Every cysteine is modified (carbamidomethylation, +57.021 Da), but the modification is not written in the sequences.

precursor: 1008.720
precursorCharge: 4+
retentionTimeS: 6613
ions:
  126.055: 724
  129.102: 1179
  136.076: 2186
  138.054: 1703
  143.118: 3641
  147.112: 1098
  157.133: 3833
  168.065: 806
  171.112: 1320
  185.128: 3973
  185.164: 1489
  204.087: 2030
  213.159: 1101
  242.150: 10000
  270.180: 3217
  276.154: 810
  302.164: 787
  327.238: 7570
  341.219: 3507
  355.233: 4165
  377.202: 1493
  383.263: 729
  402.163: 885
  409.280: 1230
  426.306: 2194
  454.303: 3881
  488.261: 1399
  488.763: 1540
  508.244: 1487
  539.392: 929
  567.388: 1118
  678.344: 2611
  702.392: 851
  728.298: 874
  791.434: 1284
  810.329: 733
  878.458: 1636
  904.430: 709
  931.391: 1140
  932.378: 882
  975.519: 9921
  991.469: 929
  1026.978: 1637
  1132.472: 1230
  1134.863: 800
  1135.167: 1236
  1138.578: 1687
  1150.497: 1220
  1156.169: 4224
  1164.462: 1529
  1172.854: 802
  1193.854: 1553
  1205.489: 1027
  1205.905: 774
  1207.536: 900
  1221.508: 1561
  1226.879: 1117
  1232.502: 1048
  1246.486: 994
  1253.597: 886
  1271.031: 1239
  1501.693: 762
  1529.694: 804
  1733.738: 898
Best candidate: LAGIVLPNDGHCHIGTDNHYSASTTM[Oxidation]DYPSLGLMTEK (strong)
Calculated mass: 4030.8499 Da; Explained intensity: 69%; Cleavages seen: 16 of 36; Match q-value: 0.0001; Residues whose order the peaks leave open: L1-A2, P7-T24, T25-M26, G32-L33
Peak labels: 242.150 -> b3; 975.519 -> y9; 327.238 -> a4; 355.233 -> b4; 185.128 -> b2; 454.303 -> b5; 157.133 -> a2; 143.118 -> internal GI-CO; 341.219 -> internal AGIV; 270.180 -> internal GIV; 678.344 -> y6; 426.306 -> a5; 136.076 -> imm(Y); 1138.578 -> y10; 878.458 -> y8; 488.763 -> y9^2+ 13C; 377.202 -> y3; 185.164 -> internal IV-CO; 508.244 -> y4; 488.261 -> y9^2+; 171.112 -> internal GI; 791.434 -> y7; 129.102 -> y1-H2O; 567.388 -> b6; 213.159 -> internal IV; 147.112 -> y1; 539.392 -> a6; 1253.597 -> y11; 276.154 -> y2; 302.164 -> y5-H2O^2+; 1501.693 -> y13; 383.263 -> internal GIVL

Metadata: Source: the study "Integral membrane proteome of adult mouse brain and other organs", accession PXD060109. Species: Mus musculus. The sample: genotype: wild type; material: spleen; extract: integral membrane fraction (carbonate-extracted); time: adult. Proteolytic enzyme: trypsin.